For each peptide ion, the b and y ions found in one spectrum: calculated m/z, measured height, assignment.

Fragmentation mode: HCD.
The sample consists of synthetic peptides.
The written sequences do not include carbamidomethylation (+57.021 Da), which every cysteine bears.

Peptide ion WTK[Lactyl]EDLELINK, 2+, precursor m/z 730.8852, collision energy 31
147.113	51 [y1]
261.156	100 [y2]
288.134	30 [b2]
374.240	28 [y3]
487.324	26 [y4]
488.250	7 [b3]
544.269	3 [b8^2+]
587.322	15 [y9^2+]
616.366	23 [y5]
617.293	8 [b4]
637.846	5 [y10^2+]
729.451	9 [y6]
844.477	26 [y7]
973.520	29 [y8]
1087.531	8 [b8]
1173.636	43 [y9]
1274.684	24 [y10]

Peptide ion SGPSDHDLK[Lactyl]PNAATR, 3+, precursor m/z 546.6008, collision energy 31
145.061	10 [b2]
175.119	24 [y1]
242.114	1 [b3]
276.167	5 [y2]
315.172	35 [y6^2+]
329.146	2 [b4]
347.204	10 [y3]
348.633	1 [b7^2+]
418.241	18 [y4]
471.772	1 [y8^2+]
505.233	2 [b9^2+]
532.284	18 [y5]
581.231	3 [b6]
597.815	3 [y10^2+]
629.337	100 [y6]
655.328	1 [y11^2+]
696.258	7 [b7]
698.844	1 [y12^2+]
747.371	6 [y13^2+]
775.882	1 [y14^2+]
809.342	21 [b8]
829.453	3 [y7]
942.537	3 [y8]
1009.458	9 [b9]
1057.564	2 [y9]
1194.623	1 [y10]

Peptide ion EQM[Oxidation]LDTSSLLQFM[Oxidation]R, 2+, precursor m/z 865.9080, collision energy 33
175.119	93 [y1]
258.108	59 [b2]
322.154	23 [y2]
405.144	50 [b3]
469.223	55 [y3]
518.228	7 [b4]
597.281	65 [y4]
710.365	59 [y5]
910.482	56 [y7]
997.514	58 [y8]
1098.561	95 [y9]
1213.588	100 [y10]
1326.672	43 [y11]
1473.708	16 [y12]

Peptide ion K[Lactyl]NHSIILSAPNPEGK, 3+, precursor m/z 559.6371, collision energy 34
147.113	100 [y1]
204.134	98 [y2]
315.166	35 [b2]
430.230	33 [y4]
452.225	11 [b3]
539.257	12 [b4]
641.325	24 [y6]
652.341	25 [b5]
765.425	17 [b6]
799.394	16 [y8]
1138.647	25 [y11]

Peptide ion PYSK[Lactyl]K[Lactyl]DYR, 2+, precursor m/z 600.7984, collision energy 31
175.119	37 [y1]
261.123	25 [b2]
274.639	4 [b4^2+]
338.182	70 [y2]
348.155	14 [b3]
453.209	9 [y3]
470.740	4 [y6^2+]
513.743	1 [b7^2+]
548.271	76 [b4]
552.272	8 [y7^2+]
653.325	17 [y4]
748.388	3 [b5]
853.441	20 [y5]
863.415	15 [b6]
940.473	100 [y6]
1103.537	53 [y7]